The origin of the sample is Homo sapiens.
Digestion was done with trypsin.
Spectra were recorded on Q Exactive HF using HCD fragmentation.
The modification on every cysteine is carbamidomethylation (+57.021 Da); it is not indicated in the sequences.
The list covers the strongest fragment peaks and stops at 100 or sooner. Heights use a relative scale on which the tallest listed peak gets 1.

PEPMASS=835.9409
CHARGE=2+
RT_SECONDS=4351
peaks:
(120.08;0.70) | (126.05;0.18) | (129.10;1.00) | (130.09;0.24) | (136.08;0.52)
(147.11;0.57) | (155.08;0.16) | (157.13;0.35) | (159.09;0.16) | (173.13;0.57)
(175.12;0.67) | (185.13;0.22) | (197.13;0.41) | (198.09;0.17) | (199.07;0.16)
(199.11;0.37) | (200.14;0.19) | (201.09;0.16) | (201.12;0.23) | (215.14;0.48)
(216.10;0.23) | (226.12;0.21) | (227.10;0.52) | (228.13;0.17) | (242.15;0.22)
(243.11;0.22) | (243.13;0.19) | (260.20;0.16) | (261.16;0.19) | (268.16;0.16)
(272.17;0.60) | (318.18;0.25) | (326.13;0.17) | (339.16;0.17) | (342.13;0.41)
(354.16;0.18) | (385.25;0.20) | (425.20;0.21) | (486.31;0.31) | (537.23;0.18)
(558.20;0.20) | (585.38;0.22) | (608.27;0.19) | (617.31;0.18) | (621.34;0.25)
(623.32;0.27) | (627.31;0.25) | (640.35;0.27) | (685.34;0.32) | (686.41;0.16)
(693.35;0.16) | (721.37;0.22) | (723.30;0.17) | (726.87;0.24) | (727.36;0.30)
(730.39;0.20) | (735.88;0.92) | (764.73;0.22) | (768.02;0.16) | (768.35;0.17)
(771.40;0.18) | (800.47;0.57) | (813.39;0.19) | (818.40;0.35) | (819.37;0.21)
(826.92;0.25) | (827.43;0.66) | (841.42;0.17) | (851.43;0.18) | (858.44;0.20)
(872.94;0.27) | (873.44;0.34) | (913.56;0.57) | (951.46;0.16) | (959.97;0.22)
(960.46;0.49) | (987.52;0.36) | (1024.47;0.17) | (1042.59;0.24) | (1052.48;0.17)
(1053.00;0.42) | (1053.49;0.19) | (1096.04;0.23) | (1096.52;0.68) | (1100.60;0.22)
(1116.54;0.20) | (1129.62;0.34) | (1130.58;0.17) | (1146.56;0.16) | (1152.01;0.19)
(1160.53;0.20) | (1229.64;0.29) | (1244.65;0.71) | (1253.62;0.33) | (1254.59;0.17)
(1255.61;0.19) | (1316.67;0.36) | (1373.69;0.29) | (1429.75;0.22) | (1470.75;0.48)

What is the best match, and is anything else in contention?
* SIPEDSELNTVTLPR (confident, 99%)

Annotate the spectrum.
175.12 -> y1; 272.17 -> y2; 385.25 -> y3; 486.31 -> y4; 585.38 -> y5; 800.47 -> y7; 913.56 -> y8; 1042.59 -> y9; 1129.62 -> y10; 1244.65 -> y11; 1373.69 -> y12; 1470.75 -> y13; 735.88 -> y13²⁺; 201.12 -> b2; 726.87 -> y13-H2O²⁺; 727.36 -> y13-NH3²⁺; 173.13 -> a2; 826.92 -> precursor-H2O²⁺; 827.43 -> precursor-NH3²⁺; 342.13 -> internal PED

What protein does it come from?
Sentrin-specific protease 6 (SENP6, Q9GZR1), residues 387 to 401.

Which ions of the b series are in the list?
b2.